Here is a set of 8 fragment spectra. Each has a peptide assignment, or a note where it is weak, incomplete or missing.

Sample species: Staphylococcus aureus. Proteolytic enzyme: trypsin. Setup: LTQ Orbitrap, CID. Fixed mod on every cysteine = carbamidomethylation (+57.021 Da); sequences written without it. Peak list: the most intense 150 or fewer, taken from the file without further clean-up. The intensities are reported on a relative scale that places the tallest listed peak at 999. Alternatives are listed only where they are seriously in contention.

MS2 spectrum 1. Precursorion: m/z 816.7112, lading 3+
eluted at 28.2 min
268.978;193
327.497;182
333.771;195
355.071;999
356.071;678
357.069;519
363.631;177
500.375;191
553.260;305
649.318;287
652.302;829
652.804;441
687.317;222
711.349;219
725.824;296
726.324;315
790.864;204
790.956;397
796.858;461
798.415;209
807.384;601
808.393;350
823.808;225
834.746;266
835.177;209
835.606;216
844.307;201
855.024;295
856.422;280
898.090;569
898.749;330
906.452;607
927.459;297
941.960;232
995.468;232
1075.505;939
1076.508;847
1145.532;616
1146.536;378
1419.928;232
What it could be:
1. ISQMPVEAAAM[Oxidation]PMPQAQSTDSNK (prob. 0.60)
Peaks accounted for:
y12^2+ 652.302
y12^2+ isotope 652.804
y13^2+ 725.824
y13^2+ isotope 726.324
y15^2+ 796.858
b8 856.422
b9 927.459
y10 1075.505
y10 isotope 1076.508
b11 1145.532
b11 isotope 1146.536

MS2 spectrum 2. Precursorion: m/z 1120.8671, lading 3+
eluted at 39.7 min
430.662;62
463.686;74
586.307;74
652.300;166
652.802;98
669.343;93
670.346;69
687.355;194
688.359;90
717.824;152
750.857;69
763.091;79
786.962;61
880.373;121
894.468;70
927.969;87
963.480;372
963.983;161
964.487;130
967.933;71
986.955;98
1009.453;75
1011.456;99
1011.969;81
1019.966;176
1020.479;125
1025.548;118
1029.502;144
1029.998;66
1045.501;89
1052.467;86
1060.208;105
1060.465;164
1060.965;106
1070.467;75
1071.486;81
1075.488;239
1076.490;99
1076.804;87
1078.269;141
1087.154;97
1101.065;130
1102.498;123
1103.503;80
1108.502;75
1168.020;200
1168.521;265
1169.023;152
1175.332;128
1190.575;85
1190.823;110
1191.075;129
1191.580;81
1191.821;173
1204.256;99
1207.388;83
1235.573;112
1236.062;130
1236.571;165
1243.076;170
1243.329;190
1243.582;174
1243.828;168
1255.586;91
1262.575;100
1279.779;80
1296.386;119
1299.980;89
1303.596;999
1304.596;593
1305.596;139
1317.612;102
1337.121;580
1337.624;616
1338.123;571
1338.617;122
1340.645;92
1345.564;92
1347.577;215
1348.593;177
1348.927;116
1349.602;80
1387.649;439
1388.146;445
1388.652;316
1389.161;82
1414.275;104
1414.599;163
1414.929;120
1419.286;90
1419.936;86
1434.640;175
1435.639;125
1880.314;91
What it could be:
1. ETEIITPQISQM[Oxidation]PVEAAAMPMPQAQSTDSNK at M+1 (prob. 0.90)
Formula: C140H231N37O52S3
Intensity explained: 52%
Bond coverage: 8 of 30
Protein match: Biotin carboxyl carrier protein of acetyl-CoA carboxylase (accB, A0A0H3JRK8)
Species: Staphylococcus aureus
Peaks accounted for:
b5 586.307
y12^2+ 652.300
y12^2+ isotope 652.802
b6-H2O 669.343
b6-H2O isotope 670.346
b6 687.355
b6 isotope 688.359
y13^2+ 717.824
y17-NH3^2+ 880.373
b8-H2O 894.468
y19^2+ 986.955
b9 1025.548
y20^2+ 1060.465
y20^2+ isotope 1060.965
y10 1075.488
y10 isotope 1076.490
y22^2+ 1168.020
y22^2+ isotope 1168.521
y22^2+ 2nd isotope 1169.023
y12 1303.596
y12 isotope 1304.596
y12 2nd isotope 1305.596
y25^2+ 1337.121
y25^2+ isotope 1337.624
y25^2+ 2nd isotope 1338.123
y25^2+ 3rd isotope 1338.617
y26^2+ 1387.649
y26^2+ isotope 1388.146
y26^2+ 2nd isotope 1388.652
y26^2+ 3rd isotope 1389.161
y13 1434.640
y13 isotope 1435.639

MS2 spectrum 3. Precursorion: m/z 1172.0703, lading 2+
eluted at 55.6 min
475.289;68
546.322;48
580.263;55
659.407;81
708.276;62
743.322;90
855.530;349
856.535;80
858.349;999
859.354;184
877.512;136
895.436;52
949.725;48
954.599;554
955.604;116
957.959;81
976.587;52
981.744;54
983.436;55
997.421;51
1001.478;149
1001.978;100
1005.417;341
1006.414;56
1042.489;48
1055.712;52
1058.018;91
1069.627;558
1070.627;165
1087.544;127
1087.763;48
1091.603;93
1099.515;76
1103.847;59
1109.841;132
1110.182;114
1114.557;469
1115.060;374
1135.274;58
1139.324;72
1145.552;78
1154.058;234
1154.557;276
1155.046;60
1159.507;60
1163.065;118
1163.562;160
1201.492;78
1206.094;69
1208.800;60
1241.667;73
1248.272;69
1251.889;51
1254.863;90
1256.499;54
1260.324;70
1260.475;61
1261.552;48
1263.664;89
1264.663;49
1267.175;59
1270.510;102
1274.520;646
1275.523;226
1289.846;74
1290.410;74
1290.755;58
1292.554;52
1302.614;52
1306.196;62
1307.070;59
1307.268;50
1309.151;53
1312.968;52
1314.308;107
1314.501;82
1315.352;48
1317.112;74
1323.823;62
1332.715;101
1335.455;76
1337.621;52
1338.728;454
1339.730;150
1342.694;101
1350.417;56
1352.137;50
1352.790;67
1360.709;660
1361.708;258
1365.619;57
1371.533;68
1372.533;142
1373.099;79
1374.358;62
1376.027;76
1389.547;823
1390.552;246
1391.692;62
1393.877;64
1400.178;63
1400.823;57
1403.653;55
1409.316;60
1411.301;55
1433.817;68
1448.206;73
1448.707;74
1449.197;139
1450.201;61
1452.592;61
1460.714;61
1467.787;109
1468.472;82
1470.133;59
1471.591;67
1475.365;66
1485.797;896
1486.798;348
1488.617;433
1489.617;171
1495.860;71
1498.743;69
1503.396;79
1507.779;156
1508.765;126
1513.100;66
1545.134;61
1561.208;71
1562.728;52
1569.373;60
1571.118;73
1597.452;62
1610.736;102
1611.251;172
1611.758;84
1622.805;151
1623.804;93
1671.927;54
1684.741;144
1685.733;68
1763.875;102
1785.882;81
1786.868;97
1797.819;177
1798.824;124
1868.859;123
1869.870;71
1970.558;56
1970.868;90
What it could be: no reliable match

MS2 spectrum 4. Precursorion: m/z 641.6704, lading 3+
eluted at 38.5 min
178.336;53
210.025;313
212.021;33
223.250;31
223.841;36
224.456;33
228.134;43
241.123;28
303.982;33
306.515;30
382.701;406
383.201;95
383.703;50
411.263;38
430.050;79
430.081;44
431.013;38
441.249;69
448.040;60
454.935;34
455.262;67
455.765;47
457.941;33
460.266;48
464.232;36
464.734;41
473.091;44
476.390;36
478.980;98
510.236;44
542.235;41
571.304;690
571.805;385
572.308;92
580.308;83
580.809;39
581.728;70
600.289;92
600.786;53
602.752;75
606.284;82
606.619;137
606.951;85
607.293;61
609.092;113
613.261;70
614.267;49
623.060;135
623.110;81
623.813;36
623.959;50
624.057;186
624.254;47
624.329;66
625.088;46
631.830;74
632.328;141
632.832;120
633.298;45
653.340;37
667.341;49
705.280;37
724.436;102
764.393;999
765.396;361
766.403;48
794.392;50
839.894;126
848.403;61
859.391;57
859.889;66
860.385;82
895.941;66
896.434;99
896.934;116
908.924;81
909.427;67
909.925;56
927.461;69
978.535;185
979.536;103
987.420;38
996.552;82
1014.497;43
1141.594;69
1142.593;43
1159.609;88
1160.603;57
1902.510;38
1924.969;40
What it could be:
1. NLNVVAINASYPPETIAH (prob. 0.90)
Formula: C86H135N23O27
Intensity explained: 37%
Bond coverage: 7 of 17
Protein match: Glyceraldehyde-3-phosphate dehydrogenase 2 (gapA2, P64180)
Species: Staphylococcus aureus
Termini: one end was not made by the enzyme
Peaks accounted for:
b2 228.134
y7^2+ 382.701
y7^2+ isotope 383.201
y7^2+ 2nd isotope 383.703
b4 441.249
y8^2+ 464.232
y8^2+ isotope 464.734
y11^2+ 600.289
y11^2+ isotope 600.786
y6 667.341
b7 724.436
y7 764.393
y7 isotope 765.396
y7 2nd isotope 766.403
y8 927.461
b10-H2O 978.535
b10-H2O isotope 979.536
b10 996.552
y9 1014.497
b11-H2O 1141.594
b11-H2O isotope 1142.593
b11 1159.609
b11 isotope 1160.603

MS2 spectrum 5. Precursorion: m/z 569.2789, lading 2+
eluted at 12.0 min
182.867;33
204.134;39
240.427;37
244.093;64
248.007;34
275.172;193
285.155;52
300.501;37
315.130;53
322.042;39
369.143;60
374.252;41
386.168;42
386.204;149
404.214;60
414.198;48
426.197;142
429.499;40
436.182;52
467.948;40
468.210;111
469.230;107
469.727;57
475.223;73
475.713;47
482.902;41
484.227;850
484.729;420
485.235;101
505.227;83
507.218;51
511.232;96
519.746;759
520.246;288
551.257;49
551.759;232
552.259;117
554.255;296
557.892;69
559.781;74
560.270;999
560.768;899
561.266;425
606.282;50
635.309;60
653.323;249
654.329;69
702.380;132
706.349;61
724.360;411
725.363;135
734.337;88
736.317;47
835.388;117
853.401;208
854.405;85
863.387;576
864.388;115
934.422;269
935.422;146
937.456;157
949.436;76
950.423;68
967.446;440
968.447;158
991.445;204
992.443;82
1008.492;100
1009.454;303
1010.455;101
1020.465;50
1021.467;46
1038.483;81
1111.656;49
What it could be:
1. VANEAVQEAGK + a sodium ion in place of a proton (+21.982 Da) (site open) (prob. 0.90)
Protein match: Pyruvate carboxylase (pycA, A0A0H3JRU9)
Species: Staphylococcus aureus
Peaks accounted for:
y2 204.134
y3 275.172
b3 285.155
int. QEAG 386.168
y4-H2O 386.204
y4 404.214
b4 436.182
y9-H2O^2+ 475.223
y9-NH3^2+ 475.713
y9^2+ 484.227
y9^2+ isotope 484.729
y9^2+ 2nd isotope 485.235
b5 507.218
y10-NH3^2+ 511.232
y10^2+ 519.746
y10^2+ isotope 520.246
precursor-H2O^2+ 560.270
precursor-H2O^2+ isotope 560.768
precursor-H2O^2+ 2nd isotope 561.266
b6 606.282
y7 702.380
a7 706.349
b7 734.337
y8-H2O 835.388
y8 853.401
y8 isotope 854.405
b8 863.387
b8 isotope 864.388
b9 934.422
b9 isotope 935.422
y9-H2O 949.436
y9-NH3 950.423
y9 967.446
y9 isotope 968.447
b10 991.445
b10 isotope 992.443
y10-H2O 1020.465
y10-H2O isotope 1021.467
y10 1038.483

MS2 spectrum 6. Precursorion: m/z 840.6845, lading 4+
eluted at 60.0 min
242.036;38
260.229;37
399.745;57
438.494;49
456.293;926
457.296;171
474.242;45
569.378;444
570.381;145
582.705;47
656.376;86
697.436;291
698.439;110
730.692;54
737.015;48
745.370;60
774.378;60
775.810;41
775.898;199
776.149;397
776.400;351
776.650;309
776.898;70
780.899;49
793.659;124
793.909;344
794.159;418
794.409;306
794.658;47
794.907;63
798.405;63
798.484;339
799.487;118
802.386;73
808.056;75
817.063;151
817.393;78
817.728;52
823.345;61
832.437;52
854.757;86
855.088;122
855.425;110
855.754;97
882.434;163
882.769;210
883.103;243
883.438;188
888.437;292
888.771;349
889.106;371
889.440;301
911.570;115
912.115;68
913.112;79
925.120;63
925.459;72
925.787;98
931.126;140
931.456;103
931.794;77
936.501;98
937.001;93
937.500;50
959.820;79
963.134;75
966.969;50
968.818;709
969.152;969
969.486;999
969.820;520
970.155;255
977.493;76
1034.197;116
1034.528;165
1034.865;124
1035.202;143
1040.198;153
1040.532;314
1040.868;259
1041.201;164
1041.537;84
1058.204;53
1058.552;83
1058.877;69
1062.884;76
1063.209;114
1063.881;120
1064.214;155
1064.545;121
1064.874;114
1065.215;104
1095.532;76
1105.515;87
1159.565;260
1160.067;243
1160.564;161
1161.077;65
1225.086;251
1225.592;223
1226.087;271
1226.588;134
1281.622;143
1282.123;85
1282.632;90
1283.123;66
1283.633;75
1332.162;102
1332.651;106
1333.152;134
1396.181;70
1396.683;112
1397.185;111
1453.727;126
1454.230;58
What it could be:
1. AVAPGFIVSDMTDALSDELKEQMLTQIPLAR (prob. 0.90)
Formula: C147H243N37O48S2
Intensity explained: 36%
Bond coverage: 11 of 30
Protein match: 3-oxoacyl-[acyl-carrier-protein] reductase FabG (fabG, P0A0H9)
Species: Staphylococcus aureus
Termini: one end was not made by the enzyme
Peaks accounted for:
y7^2+ 399.745
y4 456.293
y4 isotope 457.296
int. QMLT 474.242
y5 569.378
y5 isotope 570.381
b7 656.376
y6 697.436
y6 isotope 698.439
y7 798.484
y7 isotope 799.487
y8 911.570
y16^2+ 936.501
y16^2+ isotope 937.001
y16^2+ 2nd isotope 937.500
y28^3+ 1040.198
y28^3+ isotope 1040.532
y28^3+ 2nd isotope 1040.868
y28^3+ 3rd isotope 1041.201
y29^3+ 1063.881
y29^3+ isotope 1064.214
y29^3+ 2nd isotope 1064.545
y29^3+ 3rd isotope 1064.874
b21^2+ 1095.532
b22^2+ 1159.565
b22^2+ isotope 1160.067
b22^2+ 2nd isotope 1160.564
b23^2+ 1225.086
b23^2+ isotope 1225.592
b23^2+ 2nd isotope 1226.087
b23^2+ 3rd isotope 1226.588
b24^2+ 1281.622
b24^2+ isotope 1282.123
b24^2+ 2nd isotope 1282.632
b24^2+ 3rd isotope 1283.123
b25^2+ 1332.162
b26^2+ 1396.181
b26^2+ isotope 1396.683
b26^2+ 2nd isotope 1397.185

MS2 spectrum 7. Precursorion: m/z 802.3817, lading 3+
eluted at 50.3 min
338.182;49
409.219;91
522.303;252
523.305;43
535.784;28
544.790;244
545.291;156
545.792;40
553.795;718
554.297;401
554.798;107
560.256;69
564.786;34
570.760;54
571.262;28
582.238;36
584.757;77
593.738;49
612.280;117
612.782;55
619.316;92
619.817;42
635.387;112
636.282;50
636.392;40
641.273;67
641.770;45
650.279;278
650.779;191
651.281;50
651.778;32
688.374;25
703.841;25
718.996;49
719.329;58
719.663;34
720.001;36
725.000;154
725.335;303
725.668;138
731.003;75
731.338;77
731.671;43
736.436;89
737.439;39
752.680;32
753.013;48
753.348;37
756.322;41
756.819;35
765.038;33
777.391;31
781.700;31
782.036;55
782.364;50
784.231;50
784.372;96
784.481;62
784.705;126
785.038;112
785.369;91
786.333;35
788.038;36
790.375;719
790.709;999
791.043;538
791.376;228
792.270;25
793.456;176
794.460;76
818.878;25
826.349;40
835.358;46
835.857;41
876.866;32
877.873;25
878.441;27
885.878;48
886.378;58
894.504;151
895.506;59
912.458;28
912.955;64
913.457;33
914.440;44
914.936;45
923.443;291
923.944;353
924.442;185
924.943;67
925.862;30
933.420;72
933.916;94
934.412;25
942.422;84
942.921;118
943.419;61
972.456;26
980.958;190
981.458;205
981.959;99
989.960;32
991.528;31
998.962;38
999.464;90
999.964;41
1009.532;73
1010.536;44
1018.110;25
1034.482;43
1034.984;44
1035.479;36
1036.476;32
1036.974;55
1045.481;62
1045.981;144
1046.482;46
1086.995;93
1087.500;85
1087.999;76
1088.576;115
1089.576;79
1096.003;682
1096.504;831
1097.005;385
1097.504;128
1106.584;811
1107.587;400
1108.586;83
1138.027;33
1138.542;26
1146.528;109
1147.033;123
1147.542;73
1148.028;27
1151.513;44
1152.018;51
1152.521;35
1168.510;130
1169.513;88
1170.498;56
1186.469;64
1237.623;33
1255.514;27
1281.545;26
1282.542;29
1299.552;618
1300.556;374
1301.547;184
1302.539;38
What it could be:
1. ITTEDPLNDFMPDTGTIIAYR and a sodium ion in place of a proton (+21.982 Da), position not fixed by the fragments (prob. 0.90)
Protein match: Pyruvate carboxylase (pycA, A0A0H3JRU9)
Species: Staphylococcus aureus
Peaks accounted for:
y2 338.182
y3 409.219
y4 522.303
y4 isotope 523.305
y10-H2O^2+ 544.790
y10-H2O^2+ isotope 545.291
y10-H2O^2+ 2nd isotope 545.792
y10^2+ 553.795
y10^2+ isotope 554.297
y10^2+ 2nd isotope 554.798
b5 560.256
y11^2+ 619.316
y11^2+ isotope 619.817
y5 635.387
y5 isotope 636.392
y19^3+ 731.003
y19^3+ isotope 731.338
y19^3+ 2nd isotope 731.671
y6 736.436
y6 isotope 737.439
y7 793.456
y7 isotope 794.460
y8 894.504
y8 isotope 895.506
y16-H2O^2+ 914.440
y16-H2O^2+ isotope 914.936
y16^2+ 923.443
y16^2+ isotope 923.944
y16^2+ 2nd isotope 924.442
y16^2+ 3rd isotope 924.943
y17^2+ 980.958
y17^2+ isotope 981.458
y17^2+ 2nd isotope 981.959
y9-H2O 991.528
y9 1009.532
y9 isotope 1010.536
y18-NH3^2+ 1036.974
y18^2+ 1045.481
y18^2+ isotope 1045.981
y18^2+ 2nd isotope 1046.482
y19-H2O^2+ 1086.995
y19-H2O^2+ isotope 1087.500
y19-H2O^2+ 2nd isotope 1087.999
y10-H2O 1088.576
y10-H2O isotope 1089.576
y19^2+ 1096.003
y19^2+ isotope 1096.504
y19^2+ 2nd isotope 1097.005
y19^2+ 3rd isotope 1097.504
y10 1106.584
y10 isotope 1107.587
y10 2nd isotope 1108.586
y20^2+ 1146.528
y20^2+ isotope 1147.033
y20^2+ 2nd isotope 1147.542
b10 1168.510
b10 isotope 1169.513
y11 1237.623
b11-H2O 1281.545
b11-H2O isotope 1282.542
b11 1299.552
b11 isotope 1300.556

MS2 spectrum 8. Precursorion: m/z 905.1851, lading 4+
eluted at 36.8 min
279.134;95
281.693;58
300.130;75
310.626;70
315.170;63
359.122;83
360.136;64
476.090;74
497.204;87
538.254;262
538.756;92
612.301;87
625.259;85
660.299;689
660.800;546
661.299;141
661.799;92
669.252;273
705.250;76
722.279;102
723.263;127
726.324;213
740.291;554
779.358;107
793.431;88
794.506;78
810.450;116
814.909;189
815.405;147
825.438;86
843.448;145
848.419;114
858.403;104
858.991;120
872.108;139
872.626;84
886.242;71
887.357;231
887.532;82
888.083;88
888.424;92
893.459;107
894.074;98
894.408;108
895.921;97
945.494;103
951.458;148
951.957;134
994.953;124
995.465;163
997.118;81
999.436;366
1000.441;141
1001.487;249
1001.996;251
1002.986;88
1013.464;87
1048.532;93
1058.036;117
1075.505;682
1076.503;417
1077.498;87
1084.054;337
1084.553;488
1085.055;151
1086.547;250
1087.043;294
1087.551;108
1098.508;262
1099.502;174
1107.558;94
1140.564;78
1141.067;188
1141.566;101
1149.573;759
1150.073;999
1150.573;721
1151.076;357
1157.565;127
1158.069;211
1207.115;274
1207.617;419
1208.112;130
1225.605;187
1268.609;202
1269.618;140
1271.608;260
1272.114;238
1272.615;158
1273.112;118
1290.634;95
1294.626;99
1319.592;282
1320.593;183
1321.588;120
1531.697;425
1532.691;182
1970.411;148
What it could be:
1. EKETEIITPQISQMPVEAAAMPM[Oxidation]PQAQSTDSNK at M+1 (prob. 0.60)
Peaks accounted for:
y10^2+ 538.254
y10^2+ isotope 538.756
y12^2+ 660.299
y12^2+ isotope 660.800
y12^2+ 2nd isotope 661.299
y12^2+ 3rd isotope 661.799
y7 779.358
b14^2+ 814.909
b14^2+ isotope 815.405
b7-H2O 825.438
b7 843.448
y19^2+ 994.953
b19^2+ 1048.532
y10 1075.505
y10 isotope 1076.503
y10 2nd isotope 1077.498
b20^2+ 1084.054
b20^2+ isotope 1084.553
b20^2+ 2nd isotope 1085.055
b21-H2O^2+ 1140.564
b21-NH3^2+ 1141.067
b21-NH3^2+ isotope 1141.566
b21^2+ 1149.573
b21^2+ isotope 1150.073
b21^2+ 2nd isotope 1150.573
b21^2+ 3rd isotope 1151.076
b23^2+ 1271.608
b23^2+ isotope 1272.114
b23^2+ 2nd isotope 1272.615
b23^2+ 3rd isotope 1273.112
y12 1319.592
y12 isotope 1320.593
y12 2nd isotope 1321.588